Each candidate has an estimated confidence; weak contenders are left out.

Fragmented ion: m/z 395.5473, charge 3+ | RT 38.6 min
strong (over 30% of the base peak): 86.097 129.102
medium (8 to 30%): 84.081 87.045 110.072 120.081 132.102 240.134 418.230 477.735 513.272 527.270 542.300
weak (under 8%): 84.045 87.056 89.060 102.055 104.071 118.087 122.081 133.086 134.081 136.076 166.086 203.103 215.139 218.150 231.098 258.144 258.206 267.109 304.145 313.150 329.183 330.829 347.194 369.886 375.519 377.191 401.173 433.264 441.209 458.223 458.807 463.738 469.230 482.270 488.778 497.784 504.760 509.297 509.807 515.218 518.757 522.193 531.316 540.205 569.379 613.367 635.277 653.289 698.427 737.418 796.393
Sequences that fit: {"KEAENPREVL": "firm"}
Mods: none | Molecular formula: C50H85N15O18 | Precursor error: +0.3 ppm | Share of listed intensity explained: 44% | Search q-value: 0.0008 | Neutral mass: 1183.620 Da | Order taken from the database: K1-E2, P6-E8
Assigned peaks: Imm-E-18 84.045, Imm-K-17 84.081, Imm-L/I 86.097, Imm-N 87.056, Imm-E 102.055, y1 132.102, b2-18 240.134, b2 258.144, b3 329.183, b4 458.223, b8^2+ 477.735, int PREV 482.270, b9-17^2+ 518.757, b9^2+ 527.270, y5 613.367

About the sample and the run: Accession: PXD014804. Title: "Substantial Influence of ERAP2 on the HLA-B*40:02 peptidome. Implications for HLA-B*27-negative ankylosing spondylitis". This sample is of Homo sapiens origin. Experimental condition: strain: HMy2.C1R transfected with HLA-B*40:02; material: B lymphoblastoid cells; extract: HLA class I-bound peptides (W6/32 immunoaffinity, acid elution). Prep note: protease digestion skipped. Spectra from Q Exactive, fragmentation method HCD.